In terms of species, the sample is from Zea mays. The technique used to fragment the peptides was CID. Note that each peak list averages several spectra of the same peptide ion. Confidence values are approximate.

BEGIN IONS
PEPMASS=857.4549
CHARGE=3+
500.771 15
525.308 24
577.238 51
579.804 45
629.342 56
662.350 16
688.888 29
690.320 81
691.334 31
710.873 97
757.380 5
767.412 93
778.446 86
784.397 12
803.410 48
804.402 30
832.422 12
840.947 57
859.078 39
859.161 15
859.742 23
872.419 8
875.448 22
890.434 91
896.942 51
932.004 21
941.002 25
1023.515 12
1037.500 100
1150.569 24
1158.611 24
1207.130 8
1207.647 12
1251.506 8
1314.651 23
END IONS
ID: GTPLRPGVPPADVYLFSLLDEEGK [good, 90%]
Modifications: none; Share of listed intensity explained: 81%; Cleavages seen: 10 of 23; Order taken from the database: G1-R5, P6-V8, P9-D12, D20-K24
Peak identities: 525.308 [b5], 577.238 [y5], 579.804 [b12 2+], 629.342 [b13 2+], 662.350 [b7-NH3], 690.320 [y6], 691.334 [y6 isotope], 710.873 [b14 2+], 767.412 [b15 2+], 778.446 [b8], 803.410 [y7], 804.402 [y7 isotope], 840.947 [b16 2+], 872.419 [y8-H2O], 890.434 [y8], 896.942 [y16 2+], 932.004 [b18-H2O 2+], 941.002 [b18 2+], 1023.515 [y19 2+], 1037.500 [y9], 1158.611 [b12]